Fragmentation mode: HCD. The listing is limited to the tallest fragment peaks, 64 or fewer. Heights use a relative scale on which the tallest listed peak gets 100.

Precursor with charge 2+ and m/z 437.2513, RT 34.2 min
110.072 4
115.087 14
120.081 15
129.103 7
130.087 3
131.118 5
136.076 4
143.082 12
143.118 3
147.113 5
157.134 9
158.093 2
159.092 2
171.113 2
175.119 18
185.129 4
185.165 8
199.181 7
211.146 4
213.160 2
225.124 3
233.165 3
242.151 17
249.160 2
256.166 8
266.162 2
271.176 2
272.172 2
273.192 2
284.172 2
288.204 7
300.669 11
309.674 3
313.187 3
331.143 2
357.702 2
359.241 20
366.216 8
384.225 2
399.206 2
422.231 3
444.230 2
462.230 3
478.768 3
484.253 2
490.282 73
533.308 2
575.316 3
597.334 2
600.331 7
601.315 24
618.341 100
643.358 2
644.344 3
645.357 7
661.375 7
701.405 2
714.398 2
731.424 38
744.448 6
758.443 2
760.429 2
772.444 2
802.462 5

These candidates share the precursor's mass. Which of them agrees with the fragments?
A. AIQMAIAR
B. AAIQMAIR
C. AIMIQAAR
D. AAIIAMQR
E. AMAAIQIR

Option B.

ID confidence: 0.99
Peak assignments: 618.34 = y5, 490.28 = y4, 731.42 = y6, 601.32 = y5-NH3, 359.24 = y3, 175.12 = y1, 242.15 = internal IQ, 115.09 = a2, 143.08 = b2, 157.13 = internal AI-CO, 366.22 = y6++, 256.17 = b3, 288.20 = y2, 802.46 = y7, 185.13 = internal AI, 309.67 = y5++, 313.19 = internal AIQ, 331.14 = internal QMA, 384.23 = b4, 158.09 = y1-NH3, 271.18 = y2-NH3, 714.40 = y6-NH3, 444.23 = internal AIQM, 357.70 = y6-NH3++